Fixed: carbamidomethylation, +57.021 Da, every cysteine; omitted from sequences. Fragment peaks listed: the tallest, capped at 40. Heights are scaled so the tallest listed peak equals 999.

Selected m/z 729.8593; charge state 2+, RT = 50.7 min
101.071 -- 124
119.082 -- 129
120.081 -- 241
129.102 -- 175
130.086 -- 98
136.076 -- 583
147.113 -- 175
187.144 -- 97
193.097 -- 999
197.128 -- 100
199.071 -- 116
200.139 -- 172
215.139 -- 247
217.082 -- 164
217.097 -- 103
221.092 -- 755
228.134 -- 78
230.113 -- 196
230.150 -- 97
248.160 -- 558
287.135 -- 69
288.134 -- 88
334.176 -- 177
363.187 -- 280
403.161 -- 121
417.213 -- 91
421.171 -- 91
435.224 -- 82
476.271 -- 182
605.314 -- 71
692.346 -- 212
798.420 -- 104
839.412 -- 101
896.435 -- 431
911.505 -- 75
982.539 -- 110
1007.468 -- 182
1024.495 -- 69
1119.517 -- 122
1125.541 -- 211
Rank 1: GYLTQGFSEIDTK (almost certain)
Mods: none
Theoretical neutral mass: 1457.7038 Da
Explained intensity: 86%
Neutral mass: 1457.704 Da
Fragment assignments: 147.113 [y1], 248.160 [y2], 363.187 [y3], 476.271 [y4], 605.314 [y5], 692.346 [y6], 839.412 [y7], 896.435 [y8], 1024.495 [y9], 1125.541 [y10], 221.092 [b2], 334.176 [b3], 435.224 [b4], 129.102 [y1-H2O], 130.086 [y1-NH3], 230.150 [y2-H2O], 1007.468 [y9-NH3], 417.213 [b4-H2O], 193.097 [a2], 187.144 [int(LT-CO)], 197.128 [int(LT-H2O)], 199.071 [int(SE-H2O)], 215.139 [int(LT)], 217.082 [int(SE)], 230.113 [int(TQ)], 287.135 [int(TQG)], 421.171 [int(GFSE)], 101.071 [imm(Q)], 120.081 [imm(F)], 136.076 [imm(Y)]

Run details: Biological source: Synechococcus elongatus PCC 7942 = FACHB-805. The sample: strain: PCC 7942; material: isolated thylakoid membranes; genotype: wild type; medium: BG11; treatment: growth light (40 µmol photons m-2 s-1); time: 14 days. Protein cleavage by trypsin. Instrument of acquisition: Q Exactive.